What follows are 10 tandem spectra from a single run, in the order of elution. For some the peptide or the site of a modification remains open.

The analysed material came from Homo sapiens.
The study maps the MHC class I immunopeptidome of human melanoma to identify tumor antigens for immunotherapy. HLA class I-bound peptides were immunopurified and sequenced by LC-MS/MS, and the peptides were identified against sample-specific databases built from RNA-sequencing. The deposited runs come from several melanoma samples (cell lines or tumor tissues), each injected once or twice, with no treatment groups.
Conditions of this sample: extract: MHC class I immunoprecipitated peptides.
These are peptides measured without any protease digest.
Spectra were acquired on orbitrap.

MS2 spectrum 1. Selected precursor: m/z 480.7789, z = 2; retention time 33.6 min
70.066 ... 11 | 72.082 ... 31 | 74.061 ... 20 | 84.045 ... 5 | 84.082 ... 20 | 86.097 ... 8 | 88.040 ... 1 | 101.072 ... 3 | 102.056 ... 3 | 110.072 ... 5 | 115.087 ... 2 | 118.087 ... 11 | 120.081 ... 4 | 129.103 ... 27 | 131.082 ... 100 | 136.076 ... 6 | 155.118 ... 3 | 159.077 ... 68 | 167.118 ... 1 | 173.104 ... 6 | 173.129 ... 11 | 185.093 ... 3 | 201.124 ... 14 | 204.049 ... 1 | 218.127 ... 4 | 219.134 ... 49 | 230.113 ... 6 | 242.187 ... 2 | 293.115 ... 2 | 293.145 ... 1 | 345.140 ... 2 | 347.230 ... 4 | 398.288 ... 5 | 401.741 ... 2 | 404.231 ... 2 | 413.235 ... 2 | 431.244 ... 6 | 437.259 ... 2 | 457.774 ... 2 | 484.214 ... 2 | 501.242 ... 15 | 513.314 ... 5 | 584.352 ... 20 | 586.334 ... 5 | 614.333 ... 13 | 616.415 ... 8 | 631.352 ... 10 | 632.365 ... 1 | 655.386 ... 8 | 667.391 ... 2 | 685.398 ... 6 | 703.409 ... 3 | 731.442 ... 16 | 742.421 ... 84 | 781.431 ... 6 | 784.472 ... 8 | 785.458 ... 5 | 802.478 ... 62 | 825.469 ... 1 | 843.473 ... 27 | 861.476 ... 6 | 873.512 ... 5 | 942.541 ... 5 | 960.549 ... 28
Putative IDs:
1. SAAQKQKIS: favoured, 80%
2. another sequence or form: outside chance, 20%
Labelled peaks:
70.066 ... 11 none | 72.082 ... 31 none | 74.061 ... 20 none | 84.045 ... 5 immonium Q-NH3 | 84.082 ... 20 immonium K-NH3 | 86.097 ... 8 immonium L/I | 88.040 ... 1 y(1)-H2O | 101.072 ... 3 immonium Q | 102.056 ... 3 none | 110.072 ... 5 none | 115.087 ... 2 none | 118.087 ... 11 none | 120.081 ... 4 none | 129.103 ... 27 none | 131.082 ... 100 a(2) | 136.076 ... 6 none | 155.118 ... 3 none | 159.077 ... 68 b(2) | 167.118 ... 1 none | 173.104 ... 6 none | 173.129 ... 11 none | 185.093 ... 3 none | 201.124 ... 14 y(2)-H2O | 204.049 ... 1 none | 218.127 ... 4 none | 219.134 ... 49 y(2) | 230.113 ... 6 b(3) | 242.187 ... 2 internal KI | 293.115 ... 2 none | 293.145 ... 1 none | 345.140 ... 2 none | 347.230 ... 4 y(3) | 398.288 ... 5 none | 401.741 ... 2 y(7)²⁺ | 404.231 ... 2 none | 413.235 ... 2 none | 431.244 ... 6 none | 437.259 ... 2 y(8)²⁺ | 457.774 ... 2 none | 484.214 ... 2 none | 501.242 ... 15 none | 513.314 ... 5 internal QKQK | 584.352 ... 20 none | 586.334 ... 5 a(6) | 614.333 ... 13 b(6) | 616.415 ... 8 none | 631.352 ... 10 none | 632.365 ... 1 none | 655.386 ... 8 none | 667.391 ... 2 none | 685.398 ... 6 none | 703.409 ... 3 none | 731.442 ... 16 y(6) | 742.421 ... 84 b(7) | 781.431 ... 6 none | 784.472 ... 8 y(7)-H2O | 785.458 ... 5 y(7)-NH3 | 802.478 ... 62 y(7) | 825.469 ... 1 none | 843.473 ... 27 none | 861.476 ... 6 none | 873.512 ... 5 y(8) | 942.541 ... 5 none | 960.549 ... 28 precursor

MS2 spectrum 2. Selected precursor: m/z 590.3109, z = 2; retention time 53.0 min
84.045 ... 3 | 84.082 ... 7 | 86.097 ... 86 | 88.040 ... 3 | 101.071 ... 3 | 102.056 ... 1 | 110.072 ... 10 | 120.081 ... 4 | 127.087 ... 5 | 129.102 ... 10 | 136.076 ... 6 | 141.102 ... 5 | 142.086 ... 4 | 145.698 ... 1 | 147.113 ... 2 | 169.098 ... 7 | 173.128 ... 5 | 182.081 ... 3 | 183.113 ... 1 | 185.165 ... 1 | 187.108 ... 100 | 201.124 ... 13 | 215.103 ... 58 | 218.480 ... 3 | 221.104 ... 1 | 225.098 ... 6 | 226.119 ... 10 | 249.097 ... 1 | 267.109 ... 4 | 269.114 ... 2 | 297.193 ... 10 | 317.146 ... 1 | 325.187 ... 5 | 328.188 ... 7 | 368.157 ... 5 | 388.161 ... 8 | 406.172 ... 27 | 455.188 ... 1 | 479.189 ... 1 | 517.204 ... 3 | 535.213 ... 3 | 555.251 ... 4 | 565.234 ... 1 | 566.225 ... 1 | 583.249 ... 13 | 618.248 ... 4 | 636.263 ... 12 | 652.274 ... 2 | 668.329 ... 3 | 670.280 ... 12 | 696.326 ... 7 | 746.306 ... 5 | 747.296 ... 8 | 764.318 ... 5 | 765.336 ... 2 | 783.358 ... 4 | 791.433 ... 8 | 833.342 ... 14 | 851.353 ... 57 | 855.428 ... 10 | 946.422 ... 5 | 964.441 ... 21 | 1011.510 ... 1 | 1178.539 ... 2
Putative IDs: unidentified

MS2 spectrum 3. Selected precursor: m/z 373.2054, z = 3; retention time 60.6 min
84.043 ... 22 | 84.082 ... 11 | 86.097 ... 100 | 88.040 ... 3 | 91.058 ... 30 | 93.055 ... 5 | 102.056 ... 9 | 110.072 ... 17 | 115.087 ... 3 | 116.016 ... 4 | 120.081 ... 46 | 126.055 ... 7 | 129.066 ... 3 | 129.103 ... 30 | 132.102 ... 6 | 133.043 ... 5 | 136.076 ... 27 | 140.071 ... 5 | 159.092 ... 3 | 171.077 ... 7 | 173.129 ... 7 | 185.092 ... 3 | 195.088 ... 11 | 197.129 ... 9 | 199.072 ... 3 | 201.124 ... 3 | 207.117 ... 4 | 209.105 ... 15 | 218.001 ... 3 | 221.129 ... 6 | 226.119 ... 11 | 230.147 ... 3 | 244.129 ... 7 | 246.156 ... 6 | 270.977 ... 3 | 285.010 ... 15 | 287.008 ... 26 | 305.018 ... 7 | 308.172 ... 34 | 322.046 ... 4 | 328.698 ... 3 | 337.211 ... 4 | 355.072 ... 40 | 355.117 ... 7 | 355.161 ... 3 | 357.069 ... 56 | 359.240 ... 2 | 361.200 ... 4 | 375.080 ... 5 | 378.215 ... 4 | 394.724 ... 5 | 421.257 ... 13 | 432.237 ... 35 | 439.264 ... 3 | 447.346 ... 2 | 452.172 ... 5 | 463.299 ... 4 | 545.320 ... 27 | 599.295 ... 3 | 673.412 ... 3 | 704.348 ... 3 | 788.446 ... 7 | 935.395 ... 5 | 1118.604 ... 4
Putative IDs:
1. ESIDKIARW: probable, 95%
Labelled peaks:
84.043 ... 22 immonium E-H2O | 84.082 ... 11 immonium K-NH3 | 86.097 ... 100 immonium L/I | 88.040 ... 3 immonium D | 91.058 ... 30 none | 93.055 ... 5 none | 102.056 ... 9 a(1) | 110.072 ... 17 none | 115.087 ... 3 none | 116.016 ... 4 none | 120.081 ... 46 none | 126.055 ... 7 none | 129.066 ... 3 none | 129.103 ... 30 none | 132.102 ... 6 none | 133.043 ... 5 none | 136.076 ... 27 none | 140.071 ... 5 none | 159.092 ... 3 immonium W | 171.077 ... 7 none | 173.129 ... 7 none | 185.092 ... 3 none | 195.088 ... 11 none | 197.129 ... 9 none | 199.072 ... 3 b(2)-H2O | 201.124 ... 3 none | 207.117 ... 4 none | 209.105 ... 15 none | 218.001 ... 3 none | 221.129 ... 6 none | 226.119 ... 11 none | 230.147 ... 3 none | 244.129 ... 7 none | 246.156 ... 6 none | 270.977 ... 3 none | 285.010 ... 15 none | 287.008 ... 26 none | 305.018 ... 7 none | 308.172 ... 34 none | 322.046 ... 4 none | 328.698 ... 3 y(5)-NH3²⁺ | 337.211 ... 4 y(5)²⁺ | 355.072 ... 40 none | 355.117 ... 7 none | 355.161 ... 3 none | 357.069 ... 56 none | 359.240 ... 2 none | 361.200 ... 4 y(2) | 375.080 ... 5 none | 378.215 ... 4 none | 394.724 ... 5 y(6)²⁺ | 421.257 ... 13 none | 432.237 ... 35 y(3) | 439.264 ... 3 none | 447.346 ... 2 none | 452.172 ... 5 none | 463.299 ... 4 none | 545.320 ... 27 y(4) | 599.295 ... 3 none | 673.412 ... 3 y(5) | 704.348 ... 3 none | 788.446 ... 7 y(6) | 935.395 ... 5 none | 1118.604 ... 4 none

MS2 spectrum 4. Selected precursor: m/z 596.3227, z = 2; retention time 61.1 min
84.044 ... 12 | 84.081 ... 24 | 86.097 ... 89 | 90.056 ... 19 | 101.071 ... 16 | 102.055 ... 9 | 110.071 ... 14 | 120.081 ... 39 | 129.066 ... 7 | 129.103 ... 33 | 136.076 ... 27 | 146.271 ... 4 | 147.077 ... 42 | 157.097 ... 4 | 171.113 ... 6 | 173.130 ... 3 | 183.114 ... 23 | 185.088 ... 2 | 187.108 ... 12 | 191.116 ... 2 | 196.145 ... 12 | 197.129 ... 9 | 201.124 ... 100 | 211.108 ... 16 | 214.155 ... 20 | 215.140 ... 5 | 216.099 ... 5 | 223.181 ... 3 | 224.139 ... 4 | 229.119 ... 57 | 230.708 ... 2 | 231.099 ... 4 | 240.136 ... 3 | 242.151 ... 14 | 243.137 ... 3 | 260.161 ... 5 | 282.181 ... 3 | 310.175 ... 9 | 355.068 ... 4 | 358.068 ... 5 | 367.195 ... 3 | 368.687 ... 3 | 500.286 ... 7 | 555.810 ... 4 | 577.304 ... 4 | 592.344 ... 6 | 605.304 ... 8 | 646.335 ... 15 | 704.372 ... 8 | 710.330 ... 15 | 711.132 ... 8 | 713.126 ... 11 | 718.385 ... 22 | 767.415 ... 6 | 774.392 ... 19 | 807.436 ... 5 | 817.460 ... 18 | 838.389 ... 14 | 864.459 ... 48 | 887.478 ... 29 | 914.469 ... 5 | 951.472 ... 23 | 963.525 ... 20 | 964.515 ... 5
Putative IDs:
1. EVVGSQKGFLGA: secure, 98%
Labelled peaks:
84.044 ... 12 immonium E-H2O | 84.081 ... 24 immonium K-NH3 | 86.097 ... 89 immonium L/I | 90.056 ... 19 y(1) | 101.071 ... 16 immonium Q | 102.055 ... 9 a(1) | 110.071 ... 14 none | 120.081 ... 39 immonium F | 129.066 ... 7 y(2)-H2O | 129.103 ... 33 internal VG-CO | 136.076 ... 27 none | 146.271 ... 4 none | 147.077 ... 42 y(2) | 157.097 ... 4 internal VG | 171.113 ... 6 internal LG | 173.130 ... 3 none | 183.114 ... 23 none | 185.088 ... 2 none | 187.108 ... 12 none | 191.116 ... 2 none | 196.145 ... 12 none | 197.129 ... 9 none | 201.124 ... 100 a(2) | 211.108 ... 16 b(2)-H2O | 214.155 ... 20 none | 215.140 ... 5 none | 216.099 ... 5 internal SQ | 223.181 ... 3 none | 224.139 ... 4 none | 229.119 ... 57 b(2) | 230.708 ... 2 none | 231.099 ... 4 none | 240.136 ... 3 none | 242.151 ... 14 y(3)-H2O | 243.137 ... 3 none | 260.161 ... 5 y(3) | 282.181 ... 3 none | 310.175 ... 9 b(3)-H2O | 355.068 ... 4 none | 358.068 ... 5 none | 367.195 ... 3 b(4)-H2O | 368.687 ... 3 none | 500.286 ... 7 none | 555.810 ... 4 none | 577.304 ... 4 none | 592.344 ... 6 y(6) | 605.304 ... 8 none | 646.335 ... 15 none | 704.372 ... 8 none | 710.330 ... 15 none | 711.132 ... 8 none | 713.126 ... 11 none | 718.385 ... 22 none | 767.415 ... 6 b(8)-H2O | 774.392 ... 19 none | 807.436 ... 5 y(8) | 817.460 ... 18 none | 838.389 ... 14 none | 864.459 ... 48 y(9) | 887.478 ... 29 none | 914.469 ... 5 b(9)-H2O | 951.472 ... 23 none | 963.525 ... 20 y(10) | 964.515 ... 5 none

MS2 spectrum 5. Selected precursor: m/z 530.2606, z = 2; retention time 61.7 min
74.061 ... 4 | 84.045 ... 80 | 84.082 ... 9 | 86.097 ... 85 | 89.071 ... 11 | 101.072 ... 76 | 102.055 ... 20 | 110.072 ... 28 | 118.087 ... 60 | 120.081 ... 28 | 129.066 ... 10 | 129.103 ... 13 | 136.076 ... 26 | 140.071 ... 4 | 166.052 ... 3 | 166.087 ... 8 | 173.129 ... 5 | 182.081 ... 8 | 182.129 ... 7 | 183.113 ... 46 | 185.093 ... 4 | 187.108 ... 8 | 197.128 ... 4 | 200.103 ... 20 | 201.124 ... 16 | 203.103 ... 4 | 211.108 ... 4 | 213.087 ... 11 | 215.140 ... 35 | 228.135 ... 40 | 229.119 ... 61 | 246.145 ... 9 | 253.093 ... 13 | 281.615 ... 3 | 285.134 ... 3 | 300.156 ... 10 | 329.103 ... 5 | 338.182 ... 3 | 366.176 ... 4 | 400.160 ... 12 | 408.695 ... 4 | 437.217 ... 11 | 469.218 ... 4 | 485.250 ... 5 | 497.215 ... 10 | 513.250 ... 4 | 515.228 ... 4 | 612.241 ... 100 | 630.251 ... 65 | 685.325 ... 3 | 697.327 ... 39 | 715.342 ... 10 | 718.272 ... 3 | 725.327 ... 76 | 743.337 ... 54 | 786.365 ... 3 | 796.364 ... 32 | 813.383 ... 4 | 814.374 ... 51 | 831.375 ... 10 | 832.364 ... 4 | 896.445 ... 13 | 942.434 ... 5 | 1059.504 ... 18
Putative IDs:
1. ETFHDIAQV: probable, 95%
Labelled peaks:
74.061 ... 4 immonium T | 84.045 ... 80 immonium E-H2O | 84.082 ... 9 none | 86.097 ... 85 immonium L/I | 89.071 ... 11 none | 101.072 ... 76 immonium Q | 102.055 ... 20 a(1) | 110.072 ... 28 immonium H | 118.087 ... 60 y(1) | 120.081 ... 28 immonium F | 129.066 ... 10 none | 129.103 ... 13 none | 136.076 ... 26 none | 140.071 ... 4 none | 166.052 ... 3 none | 166.087 ... 8 none | 173.129 ... 5 none | 182.081 ... 8 none | 182.129 ... 7 none | 183.113 ... 46 none | 185.093 ... 4 none | 187.108 ... 8 none | 197.128 ... 4 none | 200.103 ... 20 internal AQ | 201.124 ... 16 none | 203.103 ... 4 a(2) | 211.108 ... 4 none | 213.087 ... 11 b(2)-H2O | 215.140 ... 35 none | 228.135 ... 40 y(2)-H2O | 229.119 ... 61 y(2)-NH3 | 246.145 ... 9 y(2) | 253.093 ... 13 internal HD | 281.615 ... 3 none | 285.134 ... 3 internal FH | 300.156 ... 10 y(3)-NH3 | 329.103 ... 5 none | 338.182 ... 3 none | 366.176 ... 4 internal HDI | 400.160 ... 12 internal FHD | 408.695 ... 4 none | 437.217 ... 11 internal HDIA | 469.218 ... 4 none | 485.250 ... 5 none | 497.215 ... 10 b(4)-H2O | 513.250 ... 4 internal FHDI | 515.228 ... 4 b(4) | 612.241 ... 100 b(5)-H2O | 630.251 ... 65 b(5) | 685.325 ... 3 none | 697.327 ... 39 none | 715.342 ... 10 a(6) | 718.272 ... 3 none | 725.327 ... 76 b(6)-H2O | 743.337 ... 54 b(6) | 786.365 ... 3 none | 796.364 ... 32 b(7)-H2O | 813.383 ... 4 none | 814.374 ... 51 b(7) | 831.375 ... 10 none | 832.364 ... 4 none | 896.445 ... 13 none | 942.434 ... 5 b(8) | 1059.504 ... 18 none

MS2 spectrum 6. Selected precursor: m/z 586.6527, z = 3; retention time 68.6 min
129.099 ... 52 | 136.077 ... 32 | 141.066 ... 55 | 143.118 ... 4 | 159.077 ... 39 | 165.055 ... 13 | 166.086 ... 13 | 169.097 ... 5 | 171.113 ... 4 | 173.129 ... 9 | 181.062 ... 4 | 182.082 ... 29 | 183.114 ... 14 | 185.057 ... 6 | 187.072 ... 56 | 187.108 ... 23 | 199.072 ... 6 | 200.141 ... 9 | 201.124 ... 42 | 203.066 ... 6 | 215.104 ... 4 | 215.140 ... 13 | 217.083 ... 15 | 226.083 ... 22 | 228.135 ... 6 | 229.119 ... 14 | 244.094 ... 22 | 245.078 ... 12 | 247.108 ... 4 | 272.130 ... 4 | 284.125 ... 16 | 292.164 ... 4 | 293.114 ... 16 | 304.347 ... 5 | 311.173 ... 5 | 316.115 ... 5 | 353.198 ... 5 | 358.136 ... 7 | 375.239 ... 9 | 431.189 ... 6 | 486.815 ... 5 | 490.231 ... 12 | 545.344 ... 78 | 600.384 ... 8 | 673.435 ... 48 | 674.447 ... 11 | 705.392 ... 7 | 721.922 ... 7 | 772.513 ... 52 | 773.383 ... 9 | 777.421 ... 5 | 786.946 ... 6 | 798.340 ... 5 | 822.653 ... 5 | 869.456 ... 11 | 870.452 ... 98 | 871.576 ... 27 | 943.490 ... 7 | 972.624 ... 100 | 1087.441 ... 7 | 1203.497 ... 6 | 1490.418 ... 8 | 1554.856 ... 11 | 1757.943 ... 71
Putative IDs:
1. ADENENITVVKGIRLS: secure, 99%
Labelled peaks:
129.099 ... 52 none | 136.077 ... 32 none | 141.066 ... 55 none | 143.118 ... 4 internal GI-CO | 159.077 ... 39 a(2) | 165.055 ... 13 none | 166.086 ... 13 none | 169.097 ... 5 none | 171.113 ... 4 internal GI | 173.129 ... 9 none | 181.062 ... 4 none | 182.082 ... 29 none | 183.114 ... 14 none | 185.057 ... 6 none | 187.072 ... 56 b(2) | 187.108 ... 23 none | 199.072 ... 6 none | 200.141 ... 9 internal NI-CO | 201.124 ... 42 y(2)-H2O | 203.066 ... 6 none | 215.104 ... 4 none | 215.140 ... 13 internal IT | 217.083 ... 15 internal DE-CO | 226.083 ... 22 internal EN-H2O | 228.135 ... 6 internal NI | 229.119 ... 14 none | 244.094 ... 22 internal EN | 245.078 ... 12 internal DE | 247.108 ... 4 none | 272.130 ... 4 none | 284.125 ... 16 none | 292.164 ... 4 none | 293.114 ... 16 none | 304.347 ... 5 none | 311.173 ... 5 none | 316.115 ... 5 b(3) | 353.198 ... 5 none | 358.136 ... 7 internal NEN | 375.239 ... 9 y(3) | 431.189 ... 6 none | 486.815 ... 5 y(9)²⁺ | 490.231 ... 12 none | 545.344 ... 78 y(5) | 600.384 ... 8 y(11)²⁺ | 673.435 ... 48 y(6) | 674.447 ... 11 none | 705.392 ... 7 none | 721.922 ... 7 y(13)²⁺ | 772.513 ... 52 y(7) | 773.383 ... 9 none | 777.421 ... 5 none | 786.946 ... 6 none | 798.340 ... 5 none | 822.653 ... 5 none | 869.456 ... 11 none | 870.452 ... 98 none | 871.576 ... 27 y(8) | 943.490 ... 7 none | 972.624 ... 100 y(9) | 1087.441 ... 7 none | 1203.497 ... 6 none | 1490.418 ... 8 none | 1554.856 ... 11 y(14)-NH3 | 1757.943 ... 71 precursor

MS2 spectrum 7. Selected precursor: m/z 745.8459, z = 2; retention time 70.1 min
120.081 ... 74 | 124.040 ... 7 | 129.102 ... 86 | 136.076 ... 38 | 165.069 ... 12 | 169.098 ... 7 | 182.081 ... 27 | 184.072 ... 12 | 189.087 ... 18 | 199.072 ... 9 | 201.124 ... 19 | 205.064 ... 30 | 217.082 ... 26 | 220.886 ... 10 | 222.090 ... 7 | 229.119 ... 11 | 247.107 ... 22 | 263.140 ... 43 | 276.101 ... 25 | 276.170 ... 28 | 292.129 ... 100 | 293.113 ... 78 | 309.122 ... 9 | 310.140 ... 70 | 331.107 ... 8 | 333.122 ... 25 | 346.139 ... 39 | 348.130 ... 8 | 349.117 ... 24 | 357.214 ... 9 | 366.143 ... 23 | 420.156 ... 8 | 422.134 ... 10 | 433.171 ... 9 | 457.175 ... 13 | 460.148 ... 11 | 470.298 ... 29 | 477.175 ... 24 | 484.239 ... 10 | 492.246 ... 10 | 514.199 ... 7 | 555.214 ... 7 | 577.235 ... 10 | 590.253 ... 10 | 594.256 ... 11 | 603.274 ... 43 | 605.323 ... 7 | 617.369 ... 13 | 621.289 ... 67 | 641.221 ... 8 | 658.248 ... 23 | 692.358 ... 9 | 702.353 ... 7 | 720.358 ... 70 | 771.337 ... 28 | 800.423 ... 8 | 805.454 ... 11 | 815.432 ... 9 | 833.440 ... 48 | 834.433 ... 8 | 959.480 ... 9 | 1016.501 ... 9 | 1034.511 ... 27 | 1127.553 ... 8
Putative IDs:
1. DTFKEVLGSGM[Oxidation]QY: secure, 99%
Labelled peaks:
120.081 ... 74 immonium F | 124.040 ... 7 none | 129.102 ... 86 none | 136.076 ... 38 immonium Y | 165.069 ... 12 none | 169.098 ... 7 none | 182.081 ... 27 y(1) | 184.072 ... 12 none | 189.087 ... 18 a(2) | 199.072 ... 9 b(2)-H2O | 201.124 ... 19 internal EV-CO | 205.064 ... 30 internal GM[Oxidation] | 217.082 ... 26 b(2) | 220.886 ... 10 none | 222.090 ... 7 none | 229.119 ... 11 internal EV | 247.107 ... 22 none | 263.140 ... 43 none | 276.101 ... 25 internal M[Oxidation]Q | 276.170 ... 28 internal FK | 292.129 ... 100 y(2)-H2O | 293.113 ... 78 y(2)-NH3 | 309.122 ... 9 none | 310.140 ... 70 y(2) | 331.107 ... 8 none | 333.122 ... 25 internal GM[Oxidation]Q | 346.139 ... 39 b(3)-H2O | 348.130 ... 8 none | 349.117 ... 24 internal GSGM[Oxidation] | 357.214 ... 9 internal KEV | 366.143 ... 23 none | 420.156 ... 8 internal SGM[Oxidation]Q | 422.134 ... 10 none | 433.171 ... 9 none | 457.175 ... 13 y(3) | 460.148 ... 11 none | 470.298 ... 29 internal KEVL | 477.175 ... 24 none | 484.239 ... 10 none | 492.246 ... 10 b(4) | 514.199 ... 7 y(4) | 555.214 ... 7 none | 577.235 ... 10 none | 590.253 ... 10 none | 594.256 ... 11 y(6)-CH4SO | 603.274 ... 43 b(5)-H2O | 605.323 ... 7 none | 617.369 ... 13 none | 621.289 ... 67 b(5) | 641.221 ... 8 y(6)-NH3 | 658.248 ... 23 y(6) | 692.358 ... 9 a(6) | 702.353 ... 7 b(6)-H2O | 720.358 ... 70 b(6) | 771.337 ... 28 y(7) | 800.423 ... 8 none | 805.454 ... 11 none | 815.432 ... 9 b(7)-H2O | 833.440 ... 48 b(7) | 834.433 ... 8 none | 959.480 ... 9 b(9)-H2O | 1016.501 ... 9 b(10)-H2O | 1034.511 ... 27 b(10) | 1127.553 ... 8 y(10)

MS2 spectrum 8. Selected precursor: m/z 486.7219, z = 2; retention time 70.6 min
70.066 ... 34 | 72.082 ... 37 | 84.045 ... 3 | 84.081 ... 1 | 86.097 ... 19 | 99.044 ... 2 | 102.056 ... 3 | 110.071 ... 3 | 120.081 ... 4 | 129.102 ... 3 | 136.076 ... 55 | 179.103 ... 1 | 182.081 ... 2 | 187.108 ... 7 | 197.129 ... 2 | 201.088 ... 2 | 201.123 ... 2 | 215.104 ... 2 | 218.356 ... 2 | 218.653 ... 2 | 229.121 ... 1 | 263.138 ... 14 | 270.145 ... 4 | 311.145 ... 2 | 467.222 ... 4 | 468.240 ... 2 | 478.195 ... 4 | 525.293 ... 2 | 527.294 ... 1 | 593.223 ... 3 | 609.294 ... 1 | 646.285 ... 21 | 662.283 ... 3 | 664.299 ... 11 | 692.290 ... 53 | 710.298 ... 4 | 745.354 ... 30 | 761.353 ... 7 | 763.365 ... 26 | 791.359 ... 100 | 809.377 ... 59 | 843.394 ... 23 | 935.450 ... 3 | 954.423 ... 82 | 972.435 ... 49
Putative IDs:
1. YVEGGDAVY: favoured, 65%
2. another sequence or form: outside chance, 35%
Labelled peaks:
70.066 ... 34 none | 72.082 ... 37 immonium V | 84.045 ... 3 immonium E-H2O | 84.081 ... 1 none | 86.097 ... 19 none | 99.044 ... 2 none | 102.056 ... 3 immonium E | 110.071 ... 3 none | 120.081 ... 4 none | 129.102 ... 3 none | 136.076 ... 55 immonium Y | 179.103 ... 1 none | 182.081 ... 2 y(1) | 187.108 ... 7 none | 197.129 ... 2 none | 201.088 ... 2 none | 201.123 ... 2 internal VE-CO | 215.104 ... 2 none | 218.356 ... 2 none | 218.653 ... 2 none | 229.121 ... 1 internal VE | 263.138 ... 14 b(2) | 270.145 ... 4 none | 311.145 ... 2 none | 467.222 ... 4 y(4) | 468.240 ... 2 none | 478.195 ... 4 none | 525.293 ... 2 none | 527.294 ... 1 none | 593.223 ... 3 none | 609.294 ... 1 none | 646.285 ... 21 none | 662.283 ... 3 none | 664.299 ... 11 a(7) | 692.290 ... 53 b(7) | 710.298 ... 4 y(7) | 745.354 ... 30 none | 761.353 ... 7 none | 763.365 ... 26 a(8) | 791.359 ... 100 b(8) | 809.377 ... 59 y(8) | 843.394 ... 23 none | 935.450 ... 3 none | 954.423 ... 82 none | 972.435 ... 49 precursor

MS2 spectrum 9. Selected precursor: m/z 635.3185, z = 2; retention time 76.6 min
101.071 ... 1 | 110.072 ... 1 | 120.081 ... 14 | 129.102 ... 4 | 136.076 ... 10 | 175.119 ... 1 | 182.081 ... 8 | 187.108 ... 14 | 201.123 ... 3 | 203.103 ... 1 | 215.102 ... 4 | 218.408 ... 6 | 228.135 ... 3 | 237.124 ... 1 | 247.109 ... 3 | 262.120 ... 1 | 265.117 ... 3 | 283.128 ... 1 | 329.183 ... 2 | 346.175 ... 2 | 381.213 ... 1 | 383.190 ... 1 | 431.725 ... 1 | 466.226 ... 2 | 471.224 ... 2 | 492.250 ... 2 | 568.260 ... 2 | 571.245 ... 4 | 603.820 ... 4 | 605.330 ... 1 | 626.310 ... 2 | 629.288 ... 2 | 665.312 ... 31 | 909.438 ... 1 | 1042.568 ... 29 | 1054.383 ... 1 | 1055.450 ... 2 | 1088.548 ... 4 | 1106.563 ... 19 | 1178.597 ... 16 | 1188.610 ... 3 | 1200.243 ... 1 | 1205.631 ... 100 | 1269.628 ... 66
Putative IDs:
1. YTVQIPPSTTY: probable, 90%
Labelled peaks:
101.071 ... 1 immonium Q | 110.072 ... 1 none | 120.081 ... 14 none | 129.102 ... 4 none | 136.076 ... 10 immonium Y | 175.119 ... 1 none | 182.081 ... 8 y(1) | 187.108 ... 14 none | 201.123 ... 3 none | 203.103 ... 1 none | 215.102 ... 4 none | 218.408 ... 6 none | 228.135 ... 3 none | 237.124 ... 1 a(2) | 247.109 ... 3 b(2)-H2O | 262.120 ... 1 none | 265.117 ... 3 b(2) | 283.128 ... 1 y(2) | 329.183 ... 2 internal TVQ | 346.175 ... 2 b(3)-H2O | 381.213 ... 1 none | 383.190 ... 1 internal PPST | 431.725 ... 1 none | 466.226 ... 2 none | 471.224 ... 2 none | 492.250 ... 2 b(4) | 568.260 ... 2 y(5) | 571.245 ... 4 none | 603.820 ... 4 none | 605.330 ... 1 b(5) | 626.310 ... 2 precursor-H2O²⁺ | 629.288 ... 2 none | 665.312 ... 31 y(6) | 909.438 ... 1 none | 1042.568 ... 29 none | 1054.383 ... 1 none | 1055.450 ... 2 none | 1088.548 ... 4 b(10) | 1106.563 ... 19 y(10) | 1178.597 ... 16 none | 1188.610 ... 3 none | 1200.243 ... 1 none | 1205.631 ... 100 none | 1269.628 ... 66 precursor

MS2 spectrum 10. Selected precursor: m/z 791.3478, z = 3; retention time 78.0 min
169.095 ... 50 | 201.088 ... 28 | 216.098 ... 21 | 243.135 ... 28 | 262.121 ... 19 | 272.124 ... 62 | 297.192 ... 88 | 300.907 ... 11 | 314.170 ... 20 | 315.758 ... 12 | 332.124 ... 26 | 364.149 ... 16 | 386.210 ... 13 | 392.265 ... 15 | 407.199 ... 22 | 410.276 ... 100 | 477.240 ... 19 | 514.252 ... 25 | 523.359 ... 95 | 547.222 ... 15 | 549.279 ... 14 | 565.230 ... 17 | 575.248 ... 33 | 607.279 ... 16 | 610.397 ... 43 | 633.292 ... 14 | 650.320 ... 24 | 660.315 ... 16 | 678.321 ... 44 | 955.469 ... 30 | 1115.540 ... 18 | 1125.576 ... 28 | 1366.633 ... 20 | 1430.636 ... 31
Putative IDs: unassigned